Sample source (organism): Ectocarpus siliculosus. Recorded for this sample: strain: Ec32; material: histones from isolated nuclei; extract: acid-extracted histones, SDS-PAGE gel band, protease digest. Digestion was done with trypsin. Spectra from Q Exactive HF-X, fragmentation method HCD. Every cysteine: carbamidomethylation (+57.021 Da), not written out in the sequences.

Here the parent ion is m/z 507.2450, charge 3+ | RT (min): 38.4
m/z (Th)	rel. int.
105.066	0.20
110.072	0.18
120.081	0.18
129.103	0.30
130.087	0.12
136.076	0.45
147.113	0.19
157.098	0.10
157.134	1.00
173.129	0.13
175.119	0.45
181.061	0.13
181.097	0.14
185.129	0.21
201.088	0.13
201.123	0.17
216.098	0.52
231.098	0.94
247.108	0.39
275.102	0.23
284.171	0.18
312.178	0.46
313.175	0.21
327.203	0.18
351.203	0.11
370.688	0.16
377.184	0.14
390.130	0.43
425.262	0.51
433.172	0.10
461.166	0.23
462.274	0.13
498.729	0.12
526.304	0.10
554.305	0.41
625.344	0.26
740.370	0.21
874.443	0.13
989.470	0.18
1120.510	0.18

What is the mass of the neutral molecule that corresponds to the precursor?
M = (m/z − 1.00728) × 3 = 1518.713 Da.

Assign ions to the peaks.
147.113 y1
284.171 y2
526.304 y4
874.443 y7
989.470 y8
1120.510 y9
185.129 b2
129.103 y1-H2O
130.087 y1-NH3
157.134 a2
110.072 H immonium
136.076 Y immonium

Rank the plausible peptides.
{"AISQMN[Deamidated]GYQIEHK": "confident"}